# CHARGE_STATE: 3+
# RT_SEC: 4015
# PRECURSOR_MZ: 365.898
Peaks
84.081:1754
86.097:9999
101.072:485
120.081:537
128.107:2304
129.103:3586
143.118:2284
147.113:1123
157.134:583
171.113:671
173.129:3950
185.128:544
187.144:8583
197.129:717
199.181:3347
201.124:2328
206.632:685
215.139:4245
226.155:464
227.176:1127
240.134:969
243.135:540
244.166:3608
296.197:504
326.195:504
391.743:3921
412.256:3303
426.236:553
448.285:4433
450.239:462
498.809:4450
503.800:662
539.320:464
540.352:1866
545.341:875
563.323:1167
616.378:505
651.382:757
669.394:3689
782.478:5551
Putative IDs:
1. VTLLEKPAPK - 0.99
Chemical formula: C51H90N12O14; Calculated mass: 1094.6699 Da; Explained intensity: 86%; Cleavages seen: 8 of 9; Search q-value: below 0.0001; Protein match: Phosphoribosylformylglycinamidine synthase (Pfas, P35421); Position in protein: 607-616; Protein's organism: Drosophila melanogaster; Observed mass: 1094.672 Da
Fragment assignments: y1 at 147.11 | y2 at 244.17 | y4 at 412.26 | y4++ at 206.63 | y5 at 540.35 | y6 at 669.39 | y7 at 782.48 | y7++ at 391.74 | y8++ at 448.29 | y9++ at 498.81 | b2 at 201.12 | y1-H2O at 129.10 | y2-H2O at 226.16 | y6-H2O at 651.38 | y6-H2O++ at 326.20 | b3-H2O at 296.20 | a2 at 173.13 | internal TL-CO at 187.14 | internal TL-H2O at 197.13 | internal LL-CO at 199.18 | internal TL at 215.14 | internal LL at 227.18 | internal LE at 243.14 | internal EKPA at 426.24 | imm. K-NH3 at 84.08 | imm. L/I at 86.10

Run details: Sample source (organism): Drosophila melanogaster. Conditions of this sample: strain: S2R+; material: cells; genotype: control knockdown (lacZ dsRNA). Protease used: trypsin. Mass spectrometer: Q Exactive Plus. Fragmentation method: HCD.